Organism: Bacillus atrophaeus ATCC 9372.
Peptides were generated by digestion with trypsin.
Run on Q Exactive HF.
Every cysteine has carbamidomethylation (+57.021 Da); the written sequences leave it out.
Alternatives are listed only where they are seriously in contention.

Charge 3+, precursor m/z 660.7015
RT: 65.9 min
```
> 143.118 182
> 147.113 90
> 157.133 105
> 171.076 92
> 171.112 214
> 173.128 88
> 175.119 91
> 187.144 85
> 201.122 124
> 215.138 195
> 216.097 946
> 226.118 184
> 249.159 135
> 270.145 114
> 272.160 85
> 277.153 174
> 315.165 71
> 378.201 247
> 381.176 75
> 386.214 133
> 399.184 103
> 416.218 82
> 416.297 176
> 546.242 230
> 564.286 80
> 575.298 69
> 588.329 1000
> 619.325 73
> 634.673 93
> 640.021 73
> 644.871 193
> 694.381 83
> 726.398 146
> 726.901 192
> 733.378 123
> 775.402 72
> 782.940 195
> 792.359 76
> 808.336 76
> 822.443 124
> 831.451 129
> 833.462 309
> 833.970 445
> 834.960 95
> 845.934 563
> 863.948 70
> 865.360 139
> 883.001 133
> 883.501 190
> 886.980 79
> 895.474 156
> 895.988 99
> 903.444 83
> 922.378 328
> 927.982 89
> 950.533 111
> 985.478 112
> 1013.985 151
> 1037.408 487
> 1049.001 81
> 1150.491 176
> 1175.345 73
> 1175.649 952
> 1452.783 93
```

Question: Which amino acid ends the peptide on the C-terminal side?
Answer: Residue: arginine (R).

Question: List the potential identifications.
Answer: TNVTLYIPQKQYDKIR (prob. 99%)

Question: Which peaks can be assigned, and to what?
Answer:
- y9 2+, 588.329
- y9, 1175.649
- b2, 216.097
- y13 2+ 13C, 833.970
- y13 2+, 833.462
- int. TLY, 378.201
- y12 2+, 782.940
- y10 2+, 644.871
- y11 2+ 13C, 726.901
- y14 2+ 13C, 883.501
- y3, 416.297
- y11 2+, 726.398
- y14 2+, 883.001
- y6, 822.443
- y7, 950.533
- b4-NH3, 399.184
- y1, 175.119
- y5, 694.381
- b3, 315.165